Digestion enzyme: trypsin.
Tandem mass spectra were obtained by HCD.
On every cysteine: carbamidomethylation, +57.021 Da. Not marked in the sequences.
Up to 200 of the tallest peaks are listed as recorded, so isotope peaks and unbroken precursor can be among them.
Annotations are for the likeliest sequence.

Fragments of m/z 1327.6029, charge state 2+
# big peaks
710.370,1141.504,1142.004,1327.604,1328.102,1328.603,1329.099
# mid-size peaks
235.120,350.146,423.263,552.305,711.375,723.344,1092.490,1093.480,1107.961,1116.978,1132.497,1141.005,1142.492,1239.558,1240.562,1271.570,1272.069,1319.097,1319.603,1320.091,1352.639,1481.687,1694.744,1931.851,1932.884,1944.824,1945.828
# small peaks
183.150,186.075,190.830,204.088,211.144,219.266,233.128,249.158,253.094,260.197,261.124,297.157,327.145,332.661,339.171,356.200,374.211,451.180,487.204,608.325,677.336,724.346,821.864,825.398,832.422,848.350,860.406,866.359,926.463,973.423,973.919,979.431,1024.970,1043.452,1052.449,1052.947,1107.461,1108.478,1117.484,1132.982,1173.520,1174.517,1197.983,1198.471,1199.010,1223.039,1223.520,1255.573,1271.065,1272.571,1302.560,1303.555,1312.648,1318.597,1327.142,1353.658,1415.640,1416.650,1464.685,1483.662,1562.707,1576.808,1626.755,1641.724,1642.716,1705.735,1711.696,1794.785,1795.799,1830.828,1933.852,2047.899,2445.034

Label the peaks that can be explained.
  260.197 y2
  423.263 y3
  552.305 y4
  710.370 y6
  825.398 y7
  926.463 y8
  1173.520 y10
  1302.560 y11
  1415.640 y12
  1562.707 y13
  1794.785 y15
  1931.851 y16
  1141.005 y19²⁺
  1271.065 y21²⁺
  211.144 b2
  374.211 b3
  608.325 b5
  723.344 b6
  860.406 b7
  1092.490 b9
  1239.558 b10
  1352.639 b11
  1481.687 b12
  1641.724 b13
  1944.824 b16
  1197.983 b20²⁺
  1132.497 y19-NH3²⁺
  356.200 b3-H2O
  1107.461 b19-H2O²⁺
  183.150 a2
  1318.597 precursor-H2O²⁺
  1319.097 precursor-NH3²⁺
  1327.604 precursor²⁺
  233.128 internal PY-CO
  235.120 internal PH
  253.094 internal HD
  261.124 internal PY
  350.146 internal PHD
  451.180 internal GTEY
  487.204 internal PHDH
  711.375 y6 13C
  724.346 b6 13C
  1107.961 b19-H2O²⁺ 13C
  1141.504 y19²⁺ 13C
  1142.004 y19²⁺ 13C2
  1174.517 y10 13C
  1240.562 b10 13C
  1271.570 y21²⁺ 13C
  1272.069 y21²⁺ 13C2
  1272.571 y21²⁺ 13C3
  1303.555 y11 13C
  1319.603 precursor-NH3²⁺ 13C
  1328.102 precursor²⁺ 13C
  1328.603 precursor²⁺ 13C2
  1329.099 precursor²⁺ 13C3
  1416.650 y12 13C
  1642.716 b13 13C
  1795.799 y15 13C
  1945.828 b16 13C

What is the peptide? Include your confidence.
IPYPHDHTMFLECSTDGTEYIK (high, 99%)

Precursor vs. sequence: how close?
That is an error of +3.2 ppm, since the calculated m/z is 1327.5987.

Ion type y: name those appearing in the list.
y2, y3, y4, y6, y7, y8, y10, y11, y12, y13, y15, y16, y19 and y21.

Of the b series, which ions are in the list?
b2, b3, b5, b6, b7, b9, b10, b11, b12, b13, b16 and b20.

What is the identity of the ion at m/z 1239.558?
What appears at m/z 1239.558 is b10, namely the first 10 residues (IPYPHDHTMF), charge 1+.